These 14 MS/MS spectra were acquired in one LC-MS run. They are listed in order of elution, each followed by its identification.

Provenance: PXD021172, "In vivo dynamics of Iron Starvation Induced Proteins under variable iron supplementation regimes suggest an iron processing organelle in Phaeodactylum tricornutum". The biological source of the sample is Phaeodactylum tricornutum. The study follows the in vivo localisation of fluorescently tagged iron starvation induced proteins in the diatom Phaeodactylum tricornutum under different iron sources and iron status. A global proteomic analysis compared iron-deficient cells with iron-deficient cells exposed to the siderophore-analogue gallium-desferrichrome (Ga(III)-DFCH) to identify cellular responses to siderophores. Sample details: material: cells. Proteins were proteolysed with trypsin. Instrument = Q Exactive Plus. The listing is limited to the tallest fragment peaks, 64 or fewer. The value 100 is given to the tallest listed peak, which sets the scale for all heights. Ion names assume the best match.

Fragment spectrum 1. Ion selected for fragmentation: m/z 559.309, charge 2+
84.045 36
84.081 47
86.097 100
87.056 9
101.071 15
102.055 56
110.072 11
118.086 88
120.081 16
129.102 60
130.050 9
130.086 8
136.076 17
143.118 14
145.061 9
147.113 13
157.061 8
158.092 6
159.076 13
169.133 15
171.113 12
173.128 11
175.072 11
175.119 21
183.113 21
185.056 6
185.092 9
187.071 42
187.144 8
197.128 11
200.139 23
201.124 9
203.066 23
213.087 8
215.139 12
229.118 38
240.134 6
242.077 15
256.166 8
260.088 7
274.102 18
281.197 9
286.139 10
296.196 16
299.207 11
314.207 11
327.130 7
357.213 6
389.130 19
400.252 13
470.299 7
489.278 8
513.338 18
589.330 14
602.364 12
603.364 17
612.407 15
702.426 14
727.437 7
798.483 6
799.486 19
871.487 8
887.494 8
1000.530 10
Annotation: 118.09 y1 +V, 200.14 b2 +AK, 299.21 b3 +V, 400.25 b4 +T, 513.34 b5 +L, 612.41 b6 +V, 727.44 b7 +D, 871.49 b9 +SG, 1000.53 b10 +E, 229.12 y2-H2O, 286.14 y3-H2O, 183.11 b2-NH3, 281.20 b3-H2O, 242.08 int(DSG-H2O), 260.09 int(DSG), 274.10 int(SGE), 296.20 int(VTL-H2O), 314.21 int(VTL), 389.13 int(DSGE), 84.05 imm(E-H2O), 84.08 imm(K-NH3), 86.10 imm(L/I), 102.06 imm(E)
Proposed peptide: AKVTLVDSGEV (0.99)
Formula: C48H84N12O18
Calculated monoisotopic mass: 1116.6027 Da
Backbone bonds with an ion: 8 of 10

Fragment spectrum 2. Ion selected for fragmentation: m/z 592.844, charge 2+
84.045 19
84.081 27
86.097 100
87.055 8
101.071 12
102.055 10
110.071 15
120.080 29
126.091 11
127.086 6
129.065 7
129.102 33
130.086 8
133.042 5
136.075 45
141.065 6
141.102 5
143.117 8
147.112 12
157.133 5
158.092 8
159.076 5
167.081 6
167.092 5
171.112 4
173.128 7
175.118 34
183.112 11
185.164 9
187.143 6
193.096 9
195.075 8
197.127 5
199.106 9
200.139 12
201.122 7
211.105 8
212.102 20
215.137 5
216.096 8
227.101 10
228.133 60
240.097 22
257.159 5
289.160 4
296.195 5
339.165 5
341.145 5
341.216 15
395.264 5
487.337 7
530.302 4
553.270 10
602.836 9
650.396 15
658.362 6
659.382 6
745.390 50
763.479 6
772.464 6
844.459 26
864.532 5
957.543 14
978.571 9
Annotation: 175.12 y1 +R, 289.16 y2 +N, 530.30 y4 +QL, 658.36 y5 +Q, 745.39 y6 +S, 844.46 y7 +V, 957.54 y8 +L, 228.13 b2 +LN, 341.22 b3 +L, 158.09 y1-NH3, 211.11 b2-NH3, 200.14 a2, 84.05 imm(Q-NH3), 86.10 imm(L/I), 87.06 imm(N), 101.07 imm(Q)
Proposed peptide: LNLVSQQLNR (0.99)
Formula: C50H89N17O16
Calculated monoisotopic mass: 1183.6673 Da
Backbone bonds with an ion: 7 of 9

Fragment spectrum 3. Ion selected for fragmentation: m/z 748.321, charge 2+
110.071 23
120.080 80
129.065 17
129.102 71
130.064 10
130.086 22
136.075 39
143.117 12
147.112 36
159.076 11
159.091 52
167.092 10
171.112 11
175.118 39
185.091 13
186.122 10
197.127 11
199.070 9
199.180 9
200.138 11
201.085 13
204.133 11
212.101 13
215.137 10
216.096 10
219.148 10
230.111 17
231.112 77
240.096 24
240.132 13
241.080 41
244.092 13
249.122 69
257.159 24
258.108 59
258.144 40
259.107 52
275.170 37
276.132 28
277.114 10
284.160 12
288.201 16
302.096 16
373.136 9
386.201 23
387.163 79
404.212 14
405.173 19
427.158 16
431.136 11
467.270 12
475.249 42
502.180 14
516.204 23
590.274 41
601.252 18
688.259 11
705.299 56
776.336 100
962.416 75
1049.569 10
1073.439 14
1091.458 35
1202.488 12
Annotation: 147.11 y1 +K, 275.17 y2 +Q, 404.21 y3 +E, 475.25 y4 +A, 590.27 y5 +D, 705.30 y6 +D, 776.34 y7 +A, 962.42 y8 +W, 1091.46 y9 +E, 277.11 b2 +EF, 405.17 b3 +Q, 129.10 y1-H2O, 130.09 y1-NH3, 257.16 y2-H2O, 258.14 y2-NH3, 386.20 y3-H2O, 1073.44 y9-H2O, 1202.49 y10-NH3, 601.25 y10-H2O(2+), 259.11 b2-H2O, 387.16 b3-H2O, 516.20 b4-H2O, 249.12 a2, 201.09 int(AE), 230.11 int(QE-CO), 240.10 int(QE-H2O), 258.11 int(QE), 276.13 int(FQ), 302.10 int(ADD), 373.14 int(ADDA), 431.14 int(DDAE), 120.08 imm(F), 159.09 imm(W)
Proposed peptide: EFQEWADDAEQK (0.99)
Formula: C65H90N16O25
Calculated monoisotopic mass: 1494.6263 Da
Backbone bonds with an ion: 10 of 11

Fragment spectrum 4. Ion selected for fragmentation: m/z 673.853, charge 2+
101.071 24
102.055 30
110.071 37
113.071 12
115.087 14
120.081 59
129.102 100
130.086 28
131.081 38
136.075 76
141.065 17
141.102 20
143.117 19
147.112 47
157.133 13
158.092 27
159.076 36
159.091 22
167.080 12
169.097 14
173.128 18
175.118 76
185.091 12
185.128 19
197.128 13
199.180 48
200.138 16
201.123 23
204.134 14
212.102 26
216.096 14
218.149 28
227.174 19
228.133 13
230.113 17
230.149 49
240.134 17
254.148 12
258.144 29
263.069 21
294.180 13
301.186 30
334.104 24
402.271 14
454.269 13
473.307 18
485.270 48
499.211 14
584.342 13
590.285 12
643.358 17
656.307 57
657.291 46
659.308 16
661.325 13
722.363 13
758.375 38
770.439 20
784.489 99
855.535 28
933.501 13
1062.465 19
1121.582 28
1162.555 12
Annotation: 147.11 y1 +K, 218.15 y2 +A, 402.27 y4 +AL, 473.31 y5 +A, 784.49 y8 +PTI, 855.54 y9 +A, 159.08 b2 +AS, 230.11 b3 +A, 129.10 y1-H2O, 130.09 y1-NH3, 200.14 y2-H2O, 201.12 y2-NH3, 141.07 b2-H2O, 212.10 b3-H2O, 499.21 b6-CH4SO, 131.08 a2, 334.10 int(ADM[+15.9949])
Proposed peptide: ASADM[+15.9949]APTIAALAK (0.99)
Formula: C57H99N15O20S
Calculated monoisotopic mass: 1345.6912 Da
Backbone bonds with an ion: 8 of 13

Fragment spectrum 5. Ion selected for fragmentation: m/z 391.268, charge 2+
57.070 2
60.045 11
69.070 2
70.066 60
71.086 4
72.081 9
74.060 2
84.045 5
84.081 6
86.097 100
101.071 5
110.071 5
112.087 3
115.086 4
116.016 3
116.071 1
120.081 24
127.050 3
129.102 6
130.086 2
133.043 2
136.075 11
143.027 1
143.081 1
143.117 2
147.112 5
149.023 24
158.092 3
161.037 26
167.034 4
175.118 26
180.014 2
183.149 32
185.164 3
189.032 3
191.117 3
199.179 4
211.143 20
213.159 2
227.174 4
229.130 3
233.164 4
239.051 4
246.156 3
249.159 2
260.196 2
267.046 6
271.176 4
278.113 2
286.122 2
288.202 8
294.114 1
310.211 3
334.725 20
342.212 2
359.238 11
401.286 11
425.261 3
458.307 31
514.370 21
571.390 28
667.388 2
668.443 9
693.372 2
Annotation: 175.12 y1 +R, 246.16 y2 +A, 359.24 y3 +I, 458.31 y4 +V, 571.39 y5 +L, 668.44 y6 +P, 334.73 y6(2+), 211.14 b2 +LP, 158.09 y1-NH3, 229.13 y2-NH3, 342.21 y3-NH3, 183.15 a2, 185.16 int(LV-CO), 213.16 int(LV), 310.21 int(PLV), 70.07 imm(P), 72.08 imm(V), 86.10 imm(L/I), 112.09 imm(R-NH3)
Proposed peptide: LPLVIAR (0.90); LPLVLAR (0.05)
Mass alone cannot separate the I and L versions.
Formula: C37H68N10O8
Calculated monoisotopic mass: 780.5222 Da
Backbone bonds with an ion: 6 of 6

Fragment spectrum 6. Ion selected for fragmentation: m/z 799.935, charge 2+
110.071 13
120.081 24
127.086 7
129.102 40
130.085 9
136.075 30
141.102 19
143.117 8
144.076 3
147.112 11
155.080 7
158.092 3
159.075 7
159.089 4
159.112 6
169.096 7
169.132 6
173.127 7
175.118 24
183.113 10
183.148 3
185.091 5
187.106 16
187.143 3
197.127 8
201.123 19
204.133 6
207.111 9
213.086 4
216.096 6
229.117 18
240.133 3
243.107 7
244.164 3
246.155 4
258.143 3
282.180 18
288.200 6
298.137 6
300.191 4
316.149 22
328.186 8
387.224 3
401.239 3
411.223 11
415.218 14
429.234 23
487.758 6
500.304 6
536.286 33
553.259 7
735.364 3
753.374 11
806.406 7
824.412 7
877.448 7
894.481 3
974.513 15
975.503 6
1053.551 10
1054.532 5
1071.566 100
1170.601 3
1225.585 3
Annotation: 147.11 y1 +K, 974.51 y10, 487.76 y10(2+), 1071.57 y11 +P, 536.29 y11(2+), 201.12 b2 +IS, 300.19 b3 +V, 429.23 b4 +E, 129.10 y1-H2O, 130.09 y1-NH3, 401.24 y4-NH3, 1053.55 y11-H2O, 1054.53 y11-NH3, 183.11 b2-H2O, 282.18 b3-H2O, 411.22 b4-H2O, 173.13 a2, 141.10 int(PA-CO), 159.08 int(TG), 159.11 int(SV-CO), 169.10 int(PA), 169.13 int(VP-CO), 187.11 int(SV), 197.13 int(VP), 229.12 int(VE), 298.14 int(SVE-H2O), 316.15 int(SVE), 328.19 int(VEV), 415.22 int(SVEV), 553.26 int(PPATGE)
Proposed peptide: ISVEVPPATGETVATK (0.99)
Formula: C70H119N17O25
Calculated monoisotopic mass: 1597.8563 Da
Backbone bonds with an ion: 6 of 15

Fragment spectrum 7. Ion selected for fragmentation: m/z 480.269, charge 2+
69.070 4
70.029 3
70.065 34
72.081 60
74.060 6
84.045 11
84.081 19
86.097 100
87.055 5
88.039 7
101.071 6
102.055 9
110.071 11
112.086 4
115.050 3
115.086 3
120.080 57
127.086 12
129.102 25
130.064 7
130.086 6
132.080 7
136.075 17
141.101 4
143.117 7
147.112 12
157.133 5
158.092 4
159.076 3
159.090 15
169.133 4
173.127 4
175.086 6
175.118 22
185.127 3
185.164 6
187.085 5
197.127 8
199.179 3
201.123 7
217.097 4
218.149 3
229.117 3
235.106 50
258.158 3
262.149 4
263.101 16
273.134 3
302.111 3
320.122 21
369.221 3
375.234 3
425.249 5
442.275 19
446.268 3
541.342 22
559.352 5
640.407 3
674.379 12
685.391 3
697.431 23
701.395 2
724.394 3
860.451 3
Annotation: 175.12 y1 +R, 446.27 y4 +VAT, 559.35 y5 +L, 674.38 y6 +D, 860.45 y7 +W, 158.09 y1-NH3, 541.34 y5-H2O, 258.16 a2, 72.08 imm(V), 74.06 imm(T), 86.10 imm(L/I), 88.04 imm(D), 112.09 imm(R-NH3), 159.09 imm(W)
Proposed peptide: VWDLVATR (0.98)
Formula: C44H70N12O12
Calculated monoisotopic mass: 958.5236 Da
Backbone bonds with an ion: 5 of 7

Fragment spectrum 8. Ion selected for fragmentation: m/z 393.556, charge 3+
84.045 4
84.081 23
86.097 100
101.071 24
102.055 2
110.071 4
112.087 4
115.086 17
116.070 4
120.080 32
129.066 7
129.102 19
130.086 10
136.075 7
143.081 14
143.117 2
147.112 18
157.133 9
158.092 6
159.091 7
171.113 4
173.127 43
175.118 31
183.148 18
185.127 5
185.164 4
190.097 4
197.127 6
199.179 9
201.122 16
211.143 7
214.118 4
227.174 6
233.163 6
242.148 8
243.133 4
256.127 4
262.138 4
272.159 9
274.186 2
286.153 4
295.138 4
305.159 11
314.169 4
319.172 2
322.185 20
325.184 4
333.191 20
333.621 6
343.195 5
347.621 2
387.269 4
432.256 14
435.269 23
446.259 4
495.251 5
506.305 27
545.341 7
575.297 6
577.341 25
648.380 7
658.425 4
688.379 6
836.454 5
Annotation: 175.12 y1 +R, 322.19 y2 +F, 435.27 y3 +L, 506.31 y4 +A, 577.34 y5 +A, 648.38 y6 +A, 836.45 y8 +ST, 201.12 b2 +TV, 272.16 b3 +A, 343.20 b4 +A, 158.09 y1-NH3, 305.16 y2-NH3, 325.18 b4-H2O, 173.13 a2, 115.09 int(AA-CO), 143.08 int(AA), 143.12 int(VA-CO), 157.13 int(AL-CO), 171.11 int(VA), 185.13 int(AL), 214.12 int(AAA), 242.15 int(VAA), 86.10 imm(L/I), 112.09 imm(R-NH3), 120.08 imm(F)
Proposed peptide: TVAASTAAALFR (0.99)
Formula: C52H87N15O16
Calculated monoisotopic mass: 1177.6455 Da
Backbone bonds with an ion: 9 of 11

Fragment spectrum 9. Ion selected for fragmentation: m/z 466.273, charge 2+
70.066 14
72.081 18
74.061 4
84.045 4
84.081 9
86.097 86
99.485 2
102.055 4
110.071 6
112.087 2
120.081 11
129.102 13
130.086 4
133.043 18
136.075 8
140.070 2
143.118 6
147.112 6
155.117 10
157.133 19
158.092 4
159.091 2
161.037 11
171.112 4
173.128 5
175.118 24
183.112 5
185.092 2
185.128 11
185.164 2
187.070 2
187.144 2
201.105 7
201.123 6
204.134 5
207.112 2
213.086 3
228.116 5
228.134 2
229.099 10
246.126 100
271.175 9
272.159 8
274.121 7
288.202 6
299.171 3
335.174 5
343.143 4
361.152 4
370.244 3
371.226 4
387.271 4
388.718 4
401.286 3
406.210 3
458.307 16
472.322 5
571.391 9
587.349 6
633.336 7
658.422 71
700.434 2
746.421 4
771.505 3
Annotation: 175.12 y1 +R, 288.20 y2 +L, 387.27 y3 +V, 458.31 y4 +A, 571.39 y5 +L, 658.42 y6 +S, 771.51 y7 +I, 274.12 b2 +C[+57.0215]I, 361.15 b3 +S, 158.09 y1-NH3, 271.18 y2-NH3, 370.24 y3-NH3, 343.14 b3-H2O, 133.04 a1, 246.13 a2, 143.12 int(AV-CO), 157.13 int(LA-CO), 171.11 int(AV), 173.13 int(IS-CO), 183.11 int(IS-H2O), 185.13 int(LA), 201.12 int(IS), 272.16 int(SLA), 371.23 int(SLAV), 72.08 imm(V), 86.10 imm(L/I), 112.09 imm(R-NH3)
Proposed peptide: C[+57.0215]ISLAVLR (0.99)
Formula: C40H74N12O11S
Calculated monoisotopic mass: 930.5321 Da
Backbone bonds with an ion: 7 of 7

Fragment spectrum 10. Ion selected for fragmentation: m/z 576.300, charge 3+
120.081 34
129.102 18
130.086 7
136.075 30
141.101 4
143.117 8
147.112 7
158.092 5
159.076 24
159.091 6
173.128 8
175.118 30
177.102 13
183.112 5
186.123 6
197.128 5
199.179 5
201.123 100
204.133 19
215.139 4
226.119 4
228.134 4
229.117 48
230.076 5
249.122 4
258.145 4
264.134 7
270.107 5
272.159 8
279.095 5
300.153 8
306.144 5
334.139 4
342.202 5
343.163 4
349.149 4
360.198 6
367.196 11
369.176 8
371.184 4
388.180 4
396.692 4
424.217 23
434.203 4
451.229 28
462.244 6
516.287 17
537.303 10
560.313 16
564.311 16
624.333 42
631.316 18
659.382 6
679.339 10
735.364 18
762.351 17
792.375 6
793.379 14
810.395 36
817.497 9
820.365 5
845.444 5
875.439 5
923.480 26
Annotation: 175.12 y1 +R, 516.29 y5, 631.32 y6 +D, 762.35 y7 +M, 875.44 y8 +I, 158.09 y1-NH3
Proposed peptide: AAVGPDVEIIMDGGVQR (0.90)
Formula: C73H123N21O25S
Calculated monoisotopic mass: 1725.8720 Da
Backbone bonds with an ion: 5 of 16

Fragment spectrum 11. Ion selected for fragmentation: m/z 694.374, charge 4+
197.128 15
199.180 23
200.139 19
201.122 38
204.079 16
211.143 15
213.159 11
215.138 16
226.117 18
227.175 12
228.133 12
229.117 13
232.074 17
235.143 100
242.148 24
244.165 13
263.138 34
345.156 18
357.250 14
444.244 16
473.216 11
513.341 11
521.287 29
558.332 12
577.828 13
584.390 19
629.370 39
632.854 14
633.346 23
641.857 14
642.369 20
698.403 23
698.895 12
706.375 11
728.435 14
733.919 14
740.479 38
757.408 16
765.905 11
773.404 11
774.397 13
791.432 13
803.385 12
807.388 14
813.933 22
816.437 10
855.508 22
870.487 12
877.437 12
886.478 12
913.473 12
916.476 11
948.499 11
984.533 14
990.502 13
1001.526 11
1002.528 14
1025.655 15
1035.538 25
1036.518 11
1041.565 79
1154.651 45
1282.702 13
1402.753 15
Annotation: 357.25 y3 +PIK, 513.34 y4 +R, 584.39 y5 +A, 740.48 y7 +GV, 855.51 y8 +D, 984.53 y9 +E, 1041.57 y10 +G, 521.29 y10(2+), 1154.65 y11 +I, 577.83 y11(2+), 1282.70 y12 +Q, 641.86 y12(2+), 698.40 y13(2+) +L, 733.92 y14(2+) +A, 813.93 y15(2+) +C[+57.0215], 870.49 y16(2+) +L, 263.14 b2 +YV, 706.38 b6, 948.50 b8 +LE, 1035.54 b9 +S, 632.85 y12-H2O(2+), 633.35 y12-NH3(2+), 235.14 a2, 201.12 int(VT), 204.08 int(C[+57.0215]A-CO), 211.14 int(PI), 213.16 int(VL), 228.13 int(GVA), 232.07 int(C[+57.0215]A), 242.15 int(LQ), 345.16 int(LC[+57.0215]A), 444.24 int(VTDK), 473.22 int(C[+57.0215]ALQ)
Proposed peptide: YVTDKVLESLC[+57.0215]ALQIGEDGVARPIK (0.99)
Formula: C122H204N32O39S
Calculated monoisotopic mass: 2773.4684 Da
Backbone bonds with an ion: 16 of 24

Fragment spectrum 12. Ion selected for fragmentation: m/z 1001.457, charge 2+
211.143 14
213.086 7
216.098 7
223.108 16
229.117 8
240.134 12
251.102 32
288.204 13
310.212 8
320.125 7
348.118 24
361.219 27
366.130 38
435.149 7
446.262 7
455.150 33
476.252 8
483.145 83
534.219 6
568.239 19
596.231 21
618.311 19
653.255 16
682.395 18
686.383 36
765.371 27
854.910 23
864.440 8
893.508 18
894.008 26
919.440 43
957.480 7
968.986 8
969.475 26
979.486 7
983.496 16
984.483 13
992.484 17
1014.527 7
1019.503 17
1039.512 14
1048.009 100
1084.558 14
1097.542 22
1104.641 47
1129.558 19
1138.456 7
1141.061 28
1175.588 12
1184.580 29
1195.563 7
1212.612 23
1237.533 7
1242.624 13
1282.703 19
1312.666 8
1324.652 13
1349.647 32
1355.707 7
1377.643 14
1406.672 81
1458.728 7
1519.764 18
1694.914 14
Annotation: 446.26 y4, 618.31 y6 +GD, 765.37 y7 +F, 864.44 y8 +V, 1349.65 y12, 1406.67 y13 +G, 1519.76 y14 +I, 483.15 b4, 596.23 b5 +I, 653.26 b6 +G, 1138.46 b10, 1237.53 b11 +V, 455.15 a4, 568.24 a5, 320.13 int(FGD)
Proposed peptide: DDDHIGPAMWVFGDEGLK (0.90)
Formula: C89H128N22O29S
Calculated monoisotopic mass: 2000.8938 Da
Backbone bonds with an ion: 7 of 17

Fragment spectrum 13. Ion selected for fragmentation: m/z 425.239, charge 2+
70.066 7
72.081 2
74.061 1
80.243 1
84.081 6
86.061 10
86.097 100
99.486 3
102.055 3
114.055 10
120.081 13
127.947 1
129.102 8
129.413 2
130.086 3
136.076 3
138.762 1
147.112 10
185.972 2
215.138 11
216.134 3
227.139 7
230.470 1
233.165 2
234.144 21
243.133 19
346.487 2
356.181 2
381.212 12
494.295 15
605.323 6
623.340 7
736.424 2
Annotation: 147.11 y1 +K, 234.14 y2 +S, 381.21 y3 +F, 494.30 y4 +L, 623.34 y5 +E, 736.42 y6 +L, 114.06 b1 +[+42.0106]-A, 227.14 b2 +L, 356.18 b3 +E, 129.10 y1-H2O, 130.09 y1-NH3, 216.13 y2-H2O, 605.32 y5-H2O, 86.06 a1, 215.14 int(LE-CO), 243.13 int(LE), 84.08 imm(K-NH3), 86.10 imm(L/I), 102.06 imm(E), 120.08 imm(F)
Proposed peptide: [+42.0106]-ALELFSK (0.99)
Formula: C40H64N8O12
Calculated monoisotopic mass: 848.4644 Da
Backbone bonds with an ion: 6 of 6

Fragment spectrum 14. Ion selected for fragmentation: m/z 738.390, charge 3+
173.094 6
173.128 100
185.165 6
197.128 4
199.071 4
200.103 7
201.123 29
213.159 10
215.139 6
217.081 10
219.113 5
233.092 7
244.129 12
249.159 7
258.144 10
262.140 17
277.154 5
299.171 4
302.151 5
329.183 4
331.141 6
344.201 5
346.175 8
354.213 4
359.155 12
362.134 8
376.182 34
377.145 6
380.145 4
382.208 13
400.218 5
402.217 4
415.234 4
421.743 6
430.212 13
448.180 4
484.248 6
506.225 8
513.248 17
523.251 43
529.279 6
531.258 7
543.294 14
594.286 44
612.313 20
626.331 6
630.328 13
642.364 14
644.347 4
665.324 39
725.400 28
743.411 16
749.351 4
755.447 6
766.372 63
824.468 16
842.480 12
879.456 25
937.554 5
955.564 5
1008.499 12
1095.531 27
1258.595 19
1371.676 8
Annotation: 262.14 y2 +DK, 376.18 y3 +N, 523.25 y4 +F, 594.29 y5 +A, 665.32 y6 +A, 766.37 y7 +T, 879.46 y8 +I, 1008.50 y9 +E, 1095.53 y10 +S, 1258.60 y11 +Y, 1371.68 y12 +L, 201.12 b2 +TV, 258.14 b3 +G, 329.18 b4 +A, 400.22 b5 +A, 531.26 b6 +M, 630.33 b7 +V, 743.41 b8 +L, 842.48 b9 +V, 955.56 b10 +L, 244.13 y2-H2O, 359.16 y3-NH3, 506.23 y4-NH3, 749.35 y7-NH3, 382.21 b5-H2O, 513.25 b6-H2O, 612.31 b7-H2O, 725.40 b8-H2O, 824.47 b9-H2O, 937.55 b10-H2O, 173.13 a2, 173.09 int(TA), 185.17 int(VL-CO), 197.13 int(IT-H2O), 199.07 int(SE-H2O), 200.10 int(GAA), 213.16 int(VL), 215.14 int(IT), 217.08 int(SE), 219.11 int(AF), 249.16 int(LY-CO), 277.15 int(LY), 299.17 int(VGAA), 302.15 int(AMV), 331.14 int(GAAM), 344.20 int(MVL), 362.13 int(YSE-H2O), 377.15 int(FND), 380.15 int(YSE), 415.23 int(AMVL), 448.18 int(AFND)
Proposed peptide: TVGAAMVLVLYSEITAAFNDK (0.99)
Formula: C100H161N23O31S
Calculated monoisotopic mass: 2212.1450 Da
Backbone bonds with an ion: 18 of 20